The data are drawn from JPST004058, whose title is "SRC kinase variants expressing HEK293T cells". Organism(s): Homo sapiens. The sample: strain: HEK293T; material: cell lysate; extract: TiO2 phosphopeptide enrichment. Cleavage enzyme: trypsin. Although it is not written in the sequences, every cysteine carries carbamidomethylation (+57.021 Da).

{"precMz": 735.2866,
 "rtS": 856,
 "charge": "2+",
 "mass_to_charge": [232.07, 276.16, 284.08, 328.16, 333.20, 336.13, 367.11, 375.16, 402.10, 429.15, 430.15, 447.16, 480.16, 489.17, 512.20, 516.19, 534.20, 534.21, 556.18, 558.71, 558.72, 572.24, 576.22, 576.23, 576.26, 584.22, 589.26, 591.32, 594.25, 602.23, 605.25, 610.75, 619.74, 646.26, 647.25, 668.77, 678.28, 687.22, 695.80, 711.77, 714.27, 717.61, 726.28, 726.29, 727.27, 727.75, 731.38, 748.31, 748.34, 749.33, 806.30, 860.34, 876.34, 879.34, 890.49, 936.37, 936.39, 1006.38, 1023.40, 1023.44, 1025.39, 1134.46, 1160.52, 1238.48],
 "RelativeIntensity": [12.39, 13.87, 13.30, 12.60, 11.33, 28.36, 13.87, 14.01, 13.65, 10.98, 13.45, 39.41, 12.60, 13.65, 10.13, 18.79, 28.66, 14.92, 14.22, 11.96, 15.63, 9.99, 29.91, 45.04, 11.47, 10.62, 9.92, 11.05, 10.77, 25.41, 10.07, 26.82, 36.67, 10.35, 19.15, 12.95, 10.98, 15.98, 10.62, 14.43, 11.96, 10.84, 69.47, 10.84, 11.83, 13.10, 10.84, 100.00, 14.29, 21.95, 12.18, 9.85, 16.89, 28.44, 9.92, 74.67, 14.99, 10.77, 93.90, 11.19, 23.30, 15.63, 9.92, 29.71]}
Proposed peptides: {"CASQSGMTAY[Phospho]GTR": 0.99}
Molecular formula: C54H89N18O24PS2
Theoretical neutral mass: 1468.5476 Da
Explained intensity: 57%
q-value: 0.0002
Source protein: Calponin-2 (CNN2, Q99439)
Protein positions: 175-187
Protein's organism: Homo sapiens
Precursor neutral mass: 1468.559 Da
Order not shown by the fragments: C1-A2, Y10-G11, T12-R13
Interpreted peaks:
232.07 b2
276.16 y2
402.10 int. Y[Phospho]GT
429.15 b4-H2O
447.16 b4
512.20 y9++
516.19 b5-H2O
534.20 b5
576.22 y4
576.23 y10++
610.75 y11-H2O++
619.74 y11++
646.26 y12-H2O++
647.25 y5
726.28 precursor-H2O++
748.31 y6
876.34 b9-H2O
879.34 y7
936.37 y8
1006.38 y9-NH3
1023.40 y9
1238.48 y11